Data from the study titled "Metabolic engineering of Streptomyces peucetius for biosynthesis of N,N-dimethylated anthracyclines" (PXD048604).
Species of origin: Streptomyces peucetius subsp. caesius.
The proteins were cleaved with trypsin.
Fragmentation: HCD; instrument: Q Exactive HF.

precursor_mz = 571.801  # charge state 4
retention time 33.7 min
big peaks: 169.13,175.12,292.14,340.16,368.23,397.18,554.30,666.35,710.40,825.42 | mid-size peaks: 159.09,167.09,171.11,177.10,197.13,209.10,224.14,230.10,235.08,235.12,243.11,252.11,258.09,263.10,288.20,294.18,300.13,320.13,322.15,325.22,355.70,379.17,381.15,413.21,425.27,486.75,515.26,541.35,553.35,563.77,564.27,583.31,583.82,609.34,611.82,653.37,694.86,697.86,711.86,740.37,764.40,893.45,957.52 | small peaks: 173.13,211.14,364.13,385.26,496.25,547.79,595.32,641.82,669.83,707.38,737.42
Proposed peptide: IGSVAHAALHHAPC(cam)PVAVVPH(cam)S (70%)
Measured neutral mass: 2283.175 Da
Explained peaks: 171.11 [b2], 300.13 [y2], 379.17 [y3-18], 397.18 [y3], 496.25 [y4], 547.79 [b11^2+], 583.31 [b12^2+], 595.32 [y5], 666.35 [y6], 707.38 [b8], 711.86 [b14^2+], 957.52 [b10]